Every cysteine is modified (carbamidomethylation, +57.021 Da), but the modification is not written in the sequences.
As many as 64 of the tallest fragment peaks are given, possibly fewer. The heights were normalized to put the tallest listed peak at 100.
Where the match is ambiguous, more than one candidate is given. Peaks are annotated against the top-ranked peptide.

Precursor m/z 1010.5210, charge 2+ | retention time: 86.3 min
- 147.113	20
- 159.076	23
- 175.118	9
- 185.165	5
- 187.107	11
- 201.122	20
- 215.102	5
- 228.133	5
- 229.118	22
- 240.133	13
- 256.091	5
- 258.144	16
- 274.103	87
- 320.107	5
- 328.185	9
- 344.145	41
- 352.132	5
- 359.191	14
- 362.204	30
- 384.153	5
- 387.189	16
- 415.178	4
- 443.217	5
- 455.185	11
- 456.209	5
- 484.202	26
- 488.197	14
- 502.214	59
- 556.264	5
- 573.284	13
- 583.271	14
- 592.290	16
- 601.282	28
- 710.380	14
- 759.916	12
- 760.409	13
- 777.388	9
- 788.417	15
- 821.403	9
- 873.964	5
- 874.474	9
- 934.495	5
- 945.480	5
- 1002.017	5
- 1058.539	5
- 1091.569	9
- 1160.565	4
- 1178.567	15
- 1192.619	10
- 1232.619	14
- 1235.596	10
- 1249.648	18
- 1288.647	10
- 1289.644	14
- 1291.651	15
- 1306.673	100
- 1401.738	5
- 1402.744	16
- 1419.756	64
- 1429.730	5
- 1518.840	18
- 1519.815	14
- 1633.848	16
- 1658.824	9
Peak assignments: 147.113 [y_1 +K], 362.204 [y_3 +SQ], 592.290 [y_5 +TE], 788.417 [y_7 +PV], 1091.569 [y_9 +FR], 1192.619 [y_10 +T], 1249.648 [y_11 +G], 1306.673 [y_12 +G], 1419.756 [y_13 +L], 710.380 [y_13++], 1518.840 [y_14 +V], 759.916 [y_14++], 1633.848 [y_15 +D], 873.964 [y_16++ +L], 159.076 [b_2 +SA], 274.103 [b_3 +D], 387.189 [b_4 +L], 502.214 [b_5 +D], 601.282 [b_6 +V], 1232.619 [b_12], 1658.824 [b_16], 258.144 [y_2-NH3], 1288.647 [y_12-H2O], 1289.644 [y_12-NH3], 1401.738 [y_13-H2O], 1402.744 [y_13-NH3], 256.091 [b_3-H2O], 484.202 [b_5-H2O], 583.271 [b_6-H2O], 821.403 [b_16-NH3++], 359.191 [a_4], 573.284 [a_6], 1002.017 [p-NH3++], 187.107 [DV-CO internal], 201.122 [VT internal], 215.102 [DV internal], 228.133 [LGG internal], 229.118 [DL internal], 328.185 [LDV internal], 344.145 [DLD internal], 415.178 [ADLD internal]
Leading candidate: SADLDVLGGTFRPVTESQK (confidence 99%)
Modified residues: none
Molecular formula: C87H142N24O31
Bond coverage: 13 of 18
Observed mass: 2019.027 Da
Order not shown by the fragments: S1-A2, F11-R12, P13-V14, T15-E16, S17-Q18

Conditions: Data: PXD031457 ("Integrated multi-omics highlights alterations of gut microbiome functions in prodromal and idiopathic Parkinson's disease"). The sample: organism: human gut metagenome; material: feces. The sample was digested using trypsin. Acquisition instrument: Q Exactive HF.